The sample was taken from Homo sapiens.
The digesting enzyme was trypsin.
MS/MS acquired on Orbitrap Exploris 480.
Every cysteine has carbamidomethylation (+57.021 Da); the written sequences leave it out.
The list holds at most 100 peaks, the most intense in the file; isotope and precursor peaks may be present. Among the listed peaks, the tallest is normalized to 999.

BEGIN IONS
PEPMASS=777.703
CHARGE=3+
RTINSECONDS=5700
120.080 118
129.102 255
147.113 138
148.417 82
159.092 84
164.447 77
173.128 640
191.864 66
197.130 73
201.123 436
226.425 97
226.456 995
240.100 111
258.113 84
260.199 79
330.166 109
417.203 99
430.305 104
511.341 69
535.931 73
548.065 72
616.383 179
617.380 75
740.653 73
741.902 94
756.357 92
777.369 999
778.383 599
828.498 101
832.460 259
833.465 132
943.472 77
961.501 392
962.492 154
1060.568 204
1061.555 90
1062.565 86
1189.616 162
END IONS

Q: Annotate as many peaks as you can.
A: 147.113 = y1 +K; 260.199 = y2 +L; 430.305 = y4 +GL; 616.383 = y5 +W; 832.460 = y7 +TD; 961.501 = y8 +E; 1060.568 = y9 +V; 1189.616 = y10 +E; 201.123 = b2 +SI; 330.166 = b3 +E; 417.203 = b4 +S; 756.357 = b7 +PNQ; 129.102 = y1-H2O; 173.128 = a2; 159.092 = immonium W; 617.380 = y5 iso1; 833.465 = y7 iso1

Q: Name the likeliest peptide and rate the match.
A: SIESPNQEEQEVETDWGLLK
Confidence: firm

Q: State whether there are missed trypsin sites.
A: No.

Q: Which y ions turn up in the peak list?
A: y1, y2, y4, y5, y7, y8, y9 and y10.